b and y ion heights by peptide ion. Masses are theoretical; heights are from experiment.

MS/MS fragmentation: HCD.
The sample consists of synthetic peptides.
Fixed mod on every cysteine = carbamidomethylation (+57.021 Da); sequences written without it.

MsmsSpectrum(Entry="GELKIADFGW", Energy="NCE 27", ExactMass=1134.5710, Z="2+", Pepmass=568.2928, productMz=[187.07, 205.10, 262.12, 300.16, 409.19, 428.25, 466.25, 475.26, 524.21, 541.33, 595.25, 612.37, 708.34, 727.40, 836.43, 874.47, 931.49, 949.51], h=[0.19, 1.00, 0.97, 0.08, 0.12, 0.08, 0.02, 0.02, 0.07, 0.17, 0.04, 0.26, 0.06, 0.31, 0.21, 0.37, 0.72, 0.28], ann=["b2", "y1", "y2", "b3", "y3", "b4", "b9^2+", "y8^2+", "y4", "b5", "y5", "b6", "y6", "b7", "y7", "b8", "b9", "y8"])

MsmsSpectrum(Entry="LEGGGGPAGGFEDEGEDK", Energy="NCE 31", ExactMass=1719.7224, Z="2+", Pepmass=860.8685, productMz=[147.11, 243.13, 262.14, 300.16, 357.18, 414.20, 448.20, 577.25, 625.76, 654.27, 692.27, 739.81, 821.32, 968.38, 1025.41, 1082.43, 1153.46, 1250.52, 1307.54, 1364.56, 1421.58, 1478.60], h=[0.16, 0.27, 0.24, 0.08, 0.05, 0.05, 0.29, 0.27, 0.39, 0.19, 0.30, 0.13, 0.18, 0.18, 0.44, 1.00, 0.24, 0.50, 0.19, 0.14, 0.08, 0.29], ann=["y1", "b2", "y2", "b3", "b4", "b5", "y4", "y5", "y12^2+", "y13^2+", "y6", "y16^2+", "y7", "y8", "y9", "y10", "y11", "y12", "y13", "y14", "y15", "y16"])

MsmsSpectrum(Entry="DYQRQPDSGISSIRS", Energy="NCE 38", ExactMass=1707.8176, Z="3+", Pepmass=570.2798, productMz=[106.05, 262.15, 279.10, 375.24, 407.16, 462.27, 509.76, 549.30, 563.26, 651.84, 662.38, 691.32, 715.87, 719.40, 802.39, 806.44, 903.40, 921.46, 990.43, 1018.52, 1047.45], h=[0.03, 0.04, 0.06, 0.10, 0.02, 0.34, 0.02, 1.00, 0.19, 0.11, 0.10, 0.15, 0.17, 0.19, 0.02, 0.27, 0.10, 0.07, 0.02, 0.07, 0.16], ann=["y1", "y2", "b2", "y3", "b3", "y4", "y10^2+", "y5", "b4", "y12^2+", "y6", "b5", "y13^2+", "y7", "b14^2+", "y8", "b7", "y9", "b8", "y10", "b9"])

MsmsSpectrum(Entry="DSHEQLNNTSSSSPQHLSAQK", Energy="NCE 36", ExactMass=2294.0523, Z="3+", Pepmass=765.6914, productMz=[147.11, 275.17, 340.13, 342.20, 346.21, 412.68, 433.24, 454.75, 469.17, 469.70, 498.27, 520.23, 546.32, 585.30, 597.23, 628.82, 683.38, 710.31, 793.38, 811.44, 824.35, 875.37, 908.49, 938.40, 978.47, 1039.44, 1082.56, 1169.59, 1256.62, 1357.67], h=[0.32, 0.13, 0.66, 0.06, 0.12, 0.08, 0.59, 0.31, 0.74, 0.12, 0.08, 0.20, 0.40, 0.06, 1.00, 0.05, 0.55, 0.73, 0.05, 0.09, 0.60, 0.07, 0.72, 0.30, 0.07, 0.14, 0.26, 0.32, 0.27, 0.06], ann=["y1", "y2", "b3", "y6^2+", "y3", "b7^2+", "y4", "y8^2+", "b4", "b8^2+", "y9^2+", "b9^2+", "y5", "y11^2+", "b5", "y12^2+", "y6", "b6", "y15^2+", "y7", "b7", "b16^2+", "y8", "b8", "y18^2+", "b9", "y10", "y11", "y12", "y13"])